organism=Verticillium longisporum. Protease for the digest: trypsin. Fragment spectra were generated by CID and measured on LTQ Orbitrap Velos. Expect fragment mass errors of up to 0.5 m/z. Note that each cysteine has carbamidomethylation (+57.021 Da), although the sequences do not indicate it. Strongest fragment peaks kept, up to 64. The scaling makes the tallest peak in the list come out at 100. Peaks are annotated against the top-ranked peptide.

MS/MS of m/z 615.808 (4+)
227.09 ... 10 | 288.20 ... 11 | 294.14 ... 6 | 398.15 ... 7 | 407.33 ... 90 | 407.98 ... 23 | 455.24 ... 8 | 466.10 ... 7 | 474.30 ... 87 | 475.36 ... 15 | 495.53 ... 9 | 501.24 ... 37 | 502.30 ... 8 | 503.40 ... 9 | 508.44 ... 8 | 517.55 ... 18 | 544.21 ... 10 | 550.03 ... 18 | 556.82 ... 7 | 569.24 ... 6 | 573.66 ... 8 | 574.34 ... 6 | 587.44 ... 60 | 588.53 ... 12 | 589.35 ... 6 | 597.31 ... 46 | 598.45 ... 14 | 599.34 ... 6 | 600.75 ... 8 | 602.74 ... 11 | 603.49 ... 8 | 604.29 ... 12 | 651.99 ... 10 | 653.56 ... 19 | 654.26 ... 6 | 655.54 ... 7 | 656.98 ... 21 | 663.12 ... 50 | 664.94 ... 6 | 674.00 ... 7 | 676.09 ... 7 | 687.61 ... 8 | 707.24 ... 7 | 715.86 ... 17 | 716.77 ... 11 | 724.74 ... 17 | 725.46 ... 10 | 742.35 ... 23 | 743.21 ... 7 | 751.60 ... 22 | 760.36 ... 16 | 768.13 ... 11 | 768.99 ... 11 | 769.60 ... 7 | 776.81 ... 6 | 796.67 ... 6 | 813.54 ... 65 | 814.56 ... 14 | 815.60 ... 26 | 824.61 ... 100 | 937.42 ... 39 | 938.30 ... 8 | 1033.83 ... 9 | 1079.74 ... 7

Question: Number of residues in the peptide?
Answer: It contains 22 residues.

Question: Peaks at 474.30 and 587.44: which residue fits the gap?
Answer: With a residue mass of 113.08, leucine or isoleucine (L/I) matches the gap of 113.14.

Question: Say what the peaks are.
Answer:
288.20: y2
407.33: y7++
474.30: y4
475.36: y4 iso1
587.44: y5
588.53: y5 iso1
597.31: b6-H2O
598.45: b6-H2O iso1
715.86: b13-H2O++
751.60: b14-H2O++
760.36: b14++ or b7-H2O
813.54: y7
814.56: y7 iso1
815.60: b15-H2O++
824.61: b15++
937.42: b17++

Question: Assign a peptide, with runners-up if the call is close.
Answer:
1. EGDSLIYM(ox)ATHITAQPEIGELR (prob. 99%)

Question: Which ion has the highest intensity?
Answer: You are looking at b15++ at m/z 824.61, which corresponds to the first 15 residues (EGDSLIYMATHITAQ), charge 2+.

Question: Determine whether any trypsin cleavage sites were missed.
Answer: Missed cleavages: none.

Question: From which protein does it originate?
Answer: rhamnogalacturonan endolyase (BN1708_000852, A0A0G4M7R6), residues 763 to 784; it is shared, with other genes numbering 3.

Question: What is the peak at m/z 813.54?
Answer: At m/z 813.54: y7, corresponding to the last 7 residues (PEIGELR), charge 1+.